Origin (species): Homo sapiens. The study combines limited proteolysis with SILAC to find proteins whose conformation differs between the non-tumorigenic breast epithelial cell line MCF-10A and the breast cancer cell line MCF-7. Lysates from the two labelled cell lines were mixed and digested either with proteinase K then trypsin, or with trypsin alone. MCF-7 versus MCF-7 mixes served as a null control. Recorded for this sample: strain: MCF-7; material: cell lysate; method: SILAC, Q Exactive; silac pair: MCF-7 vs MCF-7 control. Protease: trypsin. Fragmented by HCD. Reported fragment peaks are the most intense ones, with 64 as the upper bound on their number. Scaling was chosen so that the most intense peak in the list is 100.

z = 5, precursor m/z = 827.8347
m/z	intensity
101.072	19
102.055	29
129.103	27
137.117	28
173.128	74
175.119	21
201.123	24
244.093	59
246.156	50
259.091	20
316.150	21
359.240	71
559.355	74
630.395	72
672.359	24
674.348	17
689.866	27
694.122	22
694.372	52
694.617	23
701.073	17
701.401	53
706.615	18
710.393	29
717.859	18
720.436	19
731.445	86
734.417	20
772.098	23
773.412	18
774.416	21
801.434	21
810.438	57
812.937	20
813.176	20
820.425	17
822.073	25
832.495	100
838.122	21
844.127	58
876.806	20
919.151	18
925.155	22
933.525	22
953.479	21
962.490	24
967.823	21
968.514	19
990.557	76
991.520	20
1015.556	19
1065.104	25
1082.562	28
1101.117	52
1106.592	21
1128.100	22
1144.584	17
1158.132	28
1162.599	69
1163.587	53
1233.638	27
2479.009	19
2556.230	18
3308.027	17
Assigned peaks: 175.119 (y1 +R) | 246.156 (y2 +A) | 359.240 (y3 +L) | 559.355 (y5 +TV) | 630.395 (y6 +A) | 731.445 (y7 +T) | 832.495 (y8 +T) | 933.525 (y9 +T) | 990.557 (y10 +G) | 1162.599 (y12 +GD) | 1233.638 (y13 +A) | 201.123 (b2 +SI) | 316.150 (b3 +D) | 672.359 (b6 +LKD) | 1015.556 (b18^2) | 1065.104 (b19^2 +V) | 710.393 (b19^3) | 772.098 (b21^3 +AN) | 967.823 (b26^3) | 991.520 (b27^3 +A) | 1144.584 (y12-H2O) | 173.128 (a2) | 244.093 (QD internal) | 259.091 (EE internal) | 101.072 (imm(Q)) | 102.055 (imm(E))
Match: SIDLKDKYKNIGAKLVQDVANNTNEEAGDGTTTATVLAR selected as M+1, probability 80%; or SIDLKDKYKNIGAKLVQDVAN[+0.9840]NTNEEAGDGTTTATVLAR, probability 5%; or anything else, probability 15%